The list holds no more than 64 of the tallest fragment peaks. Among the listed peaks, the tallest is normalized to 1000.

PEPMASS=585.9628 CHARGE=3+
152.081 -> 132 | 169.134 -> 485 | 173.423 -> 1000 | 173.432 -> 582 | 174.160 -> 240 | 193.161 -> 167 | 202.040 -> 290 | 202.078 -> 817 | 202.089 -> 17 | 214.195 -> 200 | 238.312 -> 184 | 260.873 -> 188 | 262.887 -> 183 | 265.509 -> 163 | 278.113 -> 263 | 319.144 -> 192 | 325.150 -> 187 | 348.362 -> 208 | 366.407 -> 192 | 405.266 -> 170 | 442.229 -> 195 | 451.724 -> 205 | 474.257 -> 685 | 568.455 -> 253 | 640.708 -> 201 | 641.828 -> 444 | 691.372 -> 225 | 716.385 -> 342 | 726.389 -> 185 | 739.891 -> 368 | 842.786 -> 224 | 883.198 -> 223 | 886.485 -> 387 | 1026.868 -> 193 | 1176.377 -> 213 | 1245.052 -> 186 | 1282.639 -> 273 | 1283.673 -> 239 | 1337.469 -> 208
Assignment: YNPVGASELRDLYMK (60%)
Neutral mass: 1754.867 Da
Peak labels:
1282.639,y11
641.828,y11 2+
691.372,y12 2+
739.891,y13 2+
278.113,b2

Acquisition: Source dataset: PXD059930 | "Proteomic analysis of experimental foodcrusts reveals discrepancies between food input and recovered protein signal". Salmon, beef fat and beetroot were mixed in 20% steps (21 mixtures), cooked repeatedly in ceramic vessels and the charred foodcrust was sampled after the 1st, 5th and 9th cooking and after 52 days of burial. Proteomics tested how well the recovered proteins reflect the food input. This deposit holds a few food reference runs and a foodcrust run. The proteins had been digested by trypsin. Measured on Orbitrap Fusion (HCD).